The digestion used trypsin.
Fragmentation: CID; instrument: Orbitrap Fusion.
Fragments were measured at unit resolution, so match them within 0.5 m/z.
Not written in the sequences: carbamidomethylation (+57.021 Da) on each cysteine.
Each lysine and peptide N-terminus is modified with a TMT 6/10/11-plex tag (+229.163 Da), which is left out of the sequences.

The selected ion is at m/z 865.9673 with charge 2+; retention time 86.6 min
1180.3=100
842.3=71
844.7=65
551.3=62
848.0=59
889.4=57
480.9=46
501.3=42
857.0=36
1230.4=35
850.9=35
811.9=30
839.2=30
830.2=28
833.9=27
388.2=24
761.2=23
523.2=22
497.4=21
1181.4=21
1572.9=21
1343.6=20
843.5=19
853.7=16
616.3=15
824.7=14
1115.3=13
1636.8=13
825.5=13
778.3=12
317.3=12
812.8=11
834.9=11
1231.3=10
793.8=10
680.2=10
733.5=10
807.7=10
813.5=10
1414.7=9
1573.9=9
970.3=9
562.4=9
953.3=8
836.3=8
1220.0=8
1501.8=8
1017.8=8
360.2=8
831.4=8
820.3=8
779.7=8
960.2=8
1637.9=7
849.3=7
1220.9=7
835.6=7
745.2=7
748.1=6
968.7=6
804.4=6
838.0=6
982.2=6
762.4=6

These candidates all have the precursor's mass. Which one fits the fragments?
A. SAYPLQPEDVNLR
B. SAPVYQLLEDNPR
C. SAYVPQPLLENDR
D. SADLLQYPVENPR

The peptide is SAYPLQPEDVNLR (A). How many b and y ions match? 15 for A, 6 for B, 6 for C and 8 for D.

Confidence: 0.99
Assigned peaks: 501.3 y4; 616.3 y5; 745.2 y6; 842.3 y7; 970.3 y8; 1180.3 y10; 1343.6 y11; 1414.7 y12; 317.3 b1; 388.2 b2; 551.3 b3; 761.2 b5; 889.4 b6; 1115.3 b8; 1230.4 b9; 953.3 y8-NH3; 968.7 b7-H2O; 360.2 a2; 523.2 a3; 857.0 parent-H2O(2+); 762.4 b5 M+1; 843.5 y7 M+1; 1181.4 y10 M+1; 1231.3 b9 M+1